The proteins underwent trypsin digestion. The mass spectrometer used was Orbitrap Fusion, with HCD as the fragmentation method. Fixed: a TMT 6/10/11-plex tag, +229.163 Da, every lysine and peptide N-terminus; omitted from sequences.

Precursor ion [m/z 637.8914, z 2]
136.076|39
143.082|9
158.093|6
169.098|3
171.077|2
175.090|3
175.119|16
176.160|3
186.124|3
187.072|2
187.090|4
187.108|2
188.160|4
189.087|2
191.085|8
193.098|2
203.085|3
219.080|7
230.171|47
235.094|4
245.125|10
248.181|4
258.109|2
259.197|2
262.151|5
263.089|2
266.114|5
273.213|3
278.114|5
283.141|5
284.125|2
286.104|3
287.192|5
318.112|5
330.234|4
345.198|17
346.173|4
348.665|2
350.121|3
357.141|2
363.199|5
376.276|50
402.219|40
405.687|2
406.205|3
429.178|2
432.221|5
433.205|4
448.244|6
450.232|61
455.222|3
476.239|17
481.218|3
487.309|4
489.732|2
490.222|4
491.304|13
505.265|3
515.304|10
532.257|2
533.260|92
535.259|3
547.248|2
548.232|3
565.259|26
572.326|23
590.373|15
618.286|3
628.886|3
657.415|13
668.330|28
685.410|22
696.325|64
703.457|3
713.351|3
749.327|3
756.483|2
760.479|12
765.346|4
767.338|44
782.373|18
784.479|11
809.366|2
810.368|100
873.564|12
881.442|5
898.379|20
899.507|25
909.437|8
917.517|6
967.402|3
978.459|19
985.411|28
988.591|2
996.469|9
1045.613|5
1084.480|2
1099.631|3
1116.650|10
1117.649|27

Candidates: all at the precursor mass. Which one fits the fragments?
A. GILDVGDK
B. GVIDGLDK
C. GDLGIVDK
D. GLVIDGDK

Result: C, GDLGIVDK. Matched b and y ion counts: 6 for A, 6 for B, 14 for C and 6 for D.

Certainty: firm, 99%
Fragment assignments:
230.171  tag ion
259.197  a1
287.192  b1
376.276  y1
402.219  b2
487.309  a3
491.304  y2
515.304  b3
572.326  b4
590.373  y3
628.886  precursor-H2O 2+
657.415  a5
685.410  b5
703.457  y4
756.483  a6
760.479  y5
784.479  b6
873.564  y6
899.507  b7
988.591  y7